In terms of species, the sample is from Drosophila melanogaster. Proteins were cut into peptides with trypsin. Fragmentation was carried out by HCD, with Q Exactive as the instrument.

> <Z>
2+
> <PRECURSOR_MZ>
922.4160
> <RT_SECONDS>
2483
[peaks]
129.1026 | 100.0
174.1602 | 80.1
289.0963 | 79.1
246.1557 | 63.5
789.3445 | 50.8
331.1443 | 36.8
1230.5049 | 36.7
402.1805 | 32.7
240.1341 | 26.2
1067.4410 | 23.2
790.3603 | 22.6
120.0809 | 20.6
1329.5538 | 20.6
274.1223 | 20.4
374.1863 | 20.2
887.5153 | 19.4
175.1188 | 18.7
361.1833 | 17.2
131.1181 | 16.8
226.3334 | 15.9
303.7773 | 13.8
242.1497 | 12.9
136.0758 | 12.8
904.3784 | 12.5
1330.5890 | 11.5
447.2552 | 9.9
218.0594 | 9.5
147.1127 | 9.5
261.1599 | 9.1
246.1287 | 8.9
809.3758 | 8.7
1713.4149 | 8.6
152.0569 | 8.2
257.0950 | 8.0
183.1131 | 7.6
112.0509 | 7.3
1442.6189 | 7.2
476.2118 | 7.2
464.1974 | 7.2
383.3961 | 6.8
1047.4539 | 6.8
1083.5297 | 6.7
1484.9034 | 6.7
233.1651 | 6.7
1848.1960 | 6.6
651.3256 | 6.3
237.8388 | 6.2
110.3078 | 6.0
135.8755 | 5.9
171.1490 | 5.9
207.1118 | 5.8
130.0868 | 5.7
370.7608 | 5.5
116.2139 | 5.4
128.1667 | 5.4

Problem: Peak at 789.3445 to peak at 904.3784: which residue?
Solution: The observed gap, 115.0339, agrees with the residue mass of aspartate (D), 115.0269.

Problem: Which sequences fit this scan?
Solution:
* LC[+57.0215]GAIVYYDGQQDDAR, 0.99

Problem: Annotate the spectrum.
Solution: y1 +R = 175.1188 | y2 +A = 246.1557 | y3 +D = 361.1833 | y4 +D = 476.2118 | y7 +GQQ = 789.3445 | y8 +D = 904.3784 | y9 +Y = 1067.4410 | y10 +Y = 1230.5049 | b2 +LC[+57.0215] = 274.1223 | b3 +G = 331.1443 | b4 +A = 402.1805 | a2 = 246.1287 | a4 = 374.1863 | internal-GAI = 242.1497 | internal-C[+57.0215]GA = 289.0963 | imm. Y = 136.0758

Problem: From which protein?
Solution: Glycerol-3-phosphate dehydrogenase (Gpo1, Q7K569), residues 206 to 221.

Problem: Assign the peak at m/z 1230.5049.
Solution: m/z 1230.5049 is labelled y10, which refers to the last 10 residues (YYDGQQDDAR), charge 1+.

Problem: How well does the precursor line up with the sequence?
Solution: The calculated m/z is 922.4176, so the error is -1.7 ppm.

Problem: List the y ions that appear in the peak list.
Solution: y1, y2, y3, y4, y7, y8, y9 and y10.